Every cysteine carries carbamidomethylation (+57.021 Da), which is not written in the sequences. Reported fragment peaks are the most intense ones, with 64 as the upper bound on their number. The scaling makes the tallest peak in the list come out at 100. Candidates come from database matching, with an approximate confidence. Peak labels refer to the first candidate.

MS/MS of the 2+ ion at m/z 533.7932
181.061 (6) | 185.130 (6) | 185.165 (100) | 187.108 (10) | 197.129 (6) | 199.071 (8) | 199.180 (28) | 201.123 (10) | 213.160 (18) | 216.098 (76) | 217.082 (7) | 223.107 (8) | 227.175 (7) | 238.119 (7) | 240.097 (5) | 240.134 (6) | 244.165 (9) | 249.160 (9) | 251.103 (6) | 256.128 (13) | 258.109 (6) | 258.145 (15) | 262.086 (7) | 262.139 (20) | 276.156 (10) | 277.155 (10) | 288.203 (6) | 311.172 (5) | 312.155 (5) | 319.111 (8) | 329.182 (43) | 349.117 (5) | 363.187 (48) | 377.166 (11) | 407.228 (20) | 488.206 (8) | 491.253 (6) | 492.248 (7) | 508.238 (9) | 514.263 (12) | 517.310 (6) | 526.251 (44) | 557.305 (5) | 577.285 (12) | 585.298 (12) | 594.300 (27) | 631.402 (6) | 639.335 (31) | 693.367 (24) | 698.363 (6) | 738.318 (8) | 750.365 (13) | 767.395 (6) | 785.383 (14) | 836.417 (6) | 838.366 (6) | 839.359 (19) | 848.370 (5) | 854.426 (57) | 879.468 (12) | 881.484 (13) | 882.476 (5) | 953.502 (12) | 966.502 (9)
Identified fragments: 276.156 y2, 363.187 y3, 526.251 y4, 639.335 y5, 767.395 y6, 854.426 y7, 953.502 y8, 213.160 b2, 258.145 y2-H2O, 508.238 y4-H2O, 750.365 y6-NH3, 836.417 y7-H2O, 185.165 a2, 311.172 internal SQL-H2O, 329.182 internal SQL, 492.248 internal SQLY
Assignment: LVSQLYSEK (confident)
Molecular formula: C48H79N11O16
Share of listed intensity explained: 44%
Bonds covered: 7 of 8
Protein: GTP-binding protein (LMXM_08_29_2200, E9ALK3)
Protein positions: 630-638
Species: Leishmania mexicana
Neutral mass: 1065.572 Da

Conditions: The sample material stems from Leishmania mexicana MHOM/GT/2001/U1103. Conditions of this sample: strain: MHOM/GT/2001/U1103 Cas9 T7; material: flagellar skeletons (axonemes) of promastigotes; genotype: parental (Cas9 T7); extract: detergent- and salt-insoluble flagellar skeleton fraction. Digest: trypsin. The instrument in this experiment was Q Exactive; ions were fragmented by HCD.